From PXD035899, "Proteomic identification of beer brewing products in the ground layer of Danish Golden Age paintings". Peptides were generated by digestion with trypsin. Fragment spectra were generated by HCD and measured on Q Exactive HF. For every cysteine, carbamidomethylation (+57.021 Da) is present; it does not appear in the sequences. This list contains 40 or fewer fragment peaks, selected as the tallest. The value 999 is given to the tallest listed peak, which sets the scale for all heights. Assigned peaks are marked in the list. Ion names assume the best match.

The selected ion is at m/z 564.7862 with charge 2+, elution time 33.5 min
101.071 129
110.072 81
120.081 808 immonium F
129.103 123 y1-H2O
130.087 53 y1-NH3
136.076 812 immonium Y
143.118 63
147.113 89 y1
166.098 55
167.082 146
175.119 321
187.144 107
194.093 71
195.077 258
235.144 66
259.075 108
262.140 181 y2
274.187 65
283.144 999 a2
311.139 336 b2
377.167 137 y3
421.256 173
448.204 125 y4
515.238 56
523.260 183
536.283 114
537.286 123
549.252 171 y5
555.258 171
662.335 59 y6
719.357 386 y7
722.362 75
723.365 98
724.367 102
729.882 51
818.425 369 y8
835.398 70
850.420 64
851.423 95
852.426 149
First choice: FYVGLTADDK
Assignment confidence: confident, 99%
Close rivals: none
Calculated monoisotopic mass: 1127.5499 Da
Mass error: +7.0 ppm
Matched intensity: 61%
Cleavages seen: 8 of 9
Neutral mass: 1127.558 Da
Order taken from the database: F1-Y2
Probably co-isolated: QM(ox)QWDFVR, 2+, precursor 563.27. Ions: 175.119 = y1, 274.187 = y2, 421.256 = y3, 536.283 = y4, 722.362 = y5, 850.420 = y6